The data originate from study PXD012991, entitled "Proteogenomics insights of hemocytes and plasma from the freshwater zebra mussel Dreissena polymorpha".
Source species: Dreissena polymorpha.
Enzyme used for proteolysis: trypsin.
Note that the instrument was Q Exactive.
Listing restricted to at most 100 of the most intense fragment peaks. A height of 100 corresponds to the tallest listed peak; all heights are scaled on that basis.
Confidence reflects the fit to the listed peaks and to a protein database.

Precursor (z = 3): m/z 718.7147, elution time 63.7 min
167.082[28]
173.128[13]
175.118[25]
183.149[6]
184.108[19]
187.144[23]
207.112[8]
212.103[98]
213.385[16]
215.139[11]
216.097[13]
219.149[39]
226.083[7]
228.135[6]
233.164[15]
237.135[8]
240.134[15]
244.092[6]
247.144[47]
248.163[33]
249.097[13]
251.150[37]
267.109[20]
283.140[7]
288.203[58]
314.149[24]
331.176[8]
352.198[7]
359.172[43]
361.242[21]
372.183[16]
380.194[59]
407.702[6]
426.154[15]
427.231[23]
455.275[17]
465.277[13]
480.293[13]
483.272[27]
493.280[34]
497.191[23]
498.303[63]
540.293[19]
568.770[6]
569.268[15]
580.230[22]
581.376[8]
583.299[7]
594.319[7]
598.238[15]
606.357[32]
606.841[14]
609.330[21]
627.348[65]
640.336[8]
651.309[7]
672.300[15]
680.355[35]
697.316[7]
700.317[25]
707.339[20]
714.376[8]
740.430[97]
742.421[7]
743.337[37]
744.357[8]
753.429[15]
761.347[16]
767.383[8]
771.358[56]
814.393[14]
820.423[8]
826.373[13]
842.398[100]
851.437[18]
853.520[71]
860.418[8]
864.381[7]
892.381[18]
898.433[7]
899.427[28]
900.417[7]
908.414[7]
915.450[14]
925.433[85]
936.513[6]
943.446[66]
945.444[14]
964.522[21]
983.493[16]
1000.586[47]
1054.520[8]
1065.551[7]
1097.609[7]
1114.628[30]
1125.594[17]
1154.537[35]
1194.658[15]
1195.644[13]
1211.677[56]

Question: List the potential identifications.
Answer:
1. VFVHGC(cam)AATPNFLLEHLTK (90%)

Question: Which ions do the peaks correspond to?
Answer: 248.163 is y2; 361.242 is y3; 498.303 is y4; 627.348 is y5; 740.430 is y6; 853.520 is y7; 1000.586 is y8; 1114.628 is y9; 1211.677 is y10; 247.144 is b2; 483.272 is b4; 540.293 is b5; 700.317 is b6; 771.358 is b7; 842.398 is b8; 943.446 is b9; 1154.537 is b11; 651.309 is b12^2; 480.293 is y4-H2O; 609.330 is y5-H2O; 1097.609 is y9-NH3; 1194.658 is y10-NH3; 925.433 is b9-H2O; 568.770 is b11-H2O^2; 219.149 is a2; 455.275 is a4; 915.450 is a9; 184.108 is int PN-CO; 187.144 is int LT-CO; 212.103 is int PN; 215.139 is int LT; 237.135 is int VH; 249.097 is int EH-H2O; 251.150 is int HL; 267.109 is int EH; 352.198 is int HLT; 359.172 is int PNF; 380.194 is int LEH; 426.154 is int HGC(cam)A; 493.280 is int LLEH

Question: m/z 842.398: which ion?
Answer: m/z 842.398 = b8; the first 8 residues (VFVHGCAA), charge 1+.